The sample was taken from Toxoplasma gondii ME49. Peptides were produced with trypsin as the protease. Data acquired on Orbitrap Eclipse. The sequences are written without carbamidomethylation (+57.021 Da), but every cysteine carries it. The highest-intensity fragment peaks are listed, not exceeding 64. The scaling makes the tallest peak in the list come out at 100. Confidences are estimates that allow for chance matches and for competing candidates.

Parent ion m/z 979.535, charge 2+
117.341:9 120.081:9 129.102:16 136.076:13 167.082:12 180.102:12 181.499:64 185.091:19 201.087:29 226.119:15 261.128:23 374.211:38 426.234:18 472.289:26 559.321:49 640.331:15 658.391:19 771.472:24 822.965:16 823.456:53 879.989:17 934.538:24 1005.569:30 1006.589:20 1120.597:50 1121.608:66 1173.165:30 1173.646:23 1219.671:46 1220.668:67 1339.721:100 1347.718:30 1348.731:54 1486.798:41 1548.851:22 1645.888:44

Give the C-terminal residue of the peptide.
Arginine, written R.

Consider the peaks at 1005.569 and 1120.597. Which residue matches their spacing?
The gap equals 115.028 and corresponds to aspartate (D), which has a residue mass of 115.027.

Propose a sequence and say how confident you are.
AELPSLQVDAYLVSPLSR
Estimated confidence: 0.99

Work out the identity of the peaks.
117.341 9 none
120.081 9 none
129.102 16 none
136.076 13 immonium Y
167.082 12 none
180.102 12 none
181.499 64 none
185.091 19 none
201.087 29 b2
226.119 15 none
261.128 23 none
374.211 38 none
426.234 18 internal-PSLQ
472.289 26 y4
559.321 49 y5
640.331 15 internal-PSLQVD
658.391 19 y6
771.472 24 y7
822.965 16 y15(2+)
823.456 53 none
879.989 17 none
934.538 24 y8
1005.569 30 y9
1006.589 20 none
1120.597 50 y10
1121.608 66 y10 13C
1173.165 30 none
1173.646 23 none
1219.671 46 y11
1220.668 67 y11 13C
1339.721 100 none
1347.718 30 y12
1348.731 54 none
1486.798 41 b14
1548.851 22 none
1645.888 44 none

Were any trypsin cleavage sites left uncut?
None were missed.

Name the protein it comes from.
Phosphoglycerate mutase family protein (TGME49_276210, S8GJA5), residues 520 to 537.

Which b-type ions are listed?
b2 and b14.